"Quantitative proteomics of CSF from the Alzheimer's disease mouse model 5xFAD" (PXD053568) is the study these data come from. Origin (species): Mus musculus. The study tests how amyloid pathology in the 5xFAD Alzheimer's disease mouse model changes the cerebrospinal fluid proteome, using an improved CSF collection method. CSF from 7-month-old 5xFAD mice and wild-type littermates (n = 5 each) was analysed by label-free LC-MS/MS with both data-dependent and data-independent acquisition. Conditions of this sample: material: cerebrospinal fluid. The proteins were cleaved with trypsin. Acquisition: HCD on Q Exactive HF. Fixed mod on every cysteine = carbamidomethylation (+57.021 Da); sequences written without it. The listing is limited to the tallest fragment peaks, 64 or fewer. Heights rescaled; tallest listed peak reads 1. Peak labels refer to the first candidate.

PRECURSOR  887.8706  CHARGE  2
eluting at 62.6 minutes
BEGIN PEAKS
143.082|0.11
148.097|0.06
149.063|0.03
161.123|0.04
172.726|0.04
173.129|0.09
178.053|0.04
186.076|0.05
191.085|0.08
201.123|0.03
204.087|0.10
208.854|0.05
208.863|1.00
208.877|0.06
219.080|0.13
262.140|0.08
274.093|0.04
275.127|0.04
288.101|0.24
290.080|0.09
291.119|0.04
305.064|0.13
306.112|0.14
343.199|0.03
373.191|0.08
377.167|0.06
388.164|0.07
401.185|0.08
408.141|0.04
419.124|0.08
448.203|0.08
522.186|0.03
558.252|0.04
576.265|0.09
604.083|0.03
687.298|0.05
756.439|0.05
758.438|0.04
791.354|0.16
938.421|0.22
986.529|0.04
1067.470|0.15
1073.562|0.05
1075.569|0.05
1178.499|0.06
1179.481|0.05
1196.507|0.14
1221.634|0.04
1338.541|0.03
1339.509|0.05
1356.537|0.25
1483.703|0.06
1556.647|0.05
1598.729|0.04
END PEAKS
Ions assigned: 262.140 = y2 +DK, 377.167 = y3 +D, 448.203 = y4 +A, 576.265 = y5 +Q, 791.354 = y7 +SQ, 938.421 = y8 +F, 1067.470 = y9 +E, 1196.507 = y10 +E, 1356.537 = y11 +C, 1556.647 = y13 +SI, 219.080 = b2 +SM, 306.112 = b3 +S, 558.252 = y5-H2O, 687.298 = y6-NH3, 1178.499 = y10-H2O, 1179.481 = y10-NH3, 1339.509 = y11-NH3, 288.101 = b3-H2O, 401.185 = b4-H2O, 191.085 = a2, 173.129 = int SI-CO, 201.123 = int SI, 290.080 = int CE, 419.124 = int CEE
Best hit: SMSICEEFSQQADDK - secure, 99%
Modified residues: only the fixed ones; Calculated mass: 1773.7186 Da; Matched intensity: 50%; Measured neutral mass: 1773.727 Da; Cleavage: one end was not made by the enzyme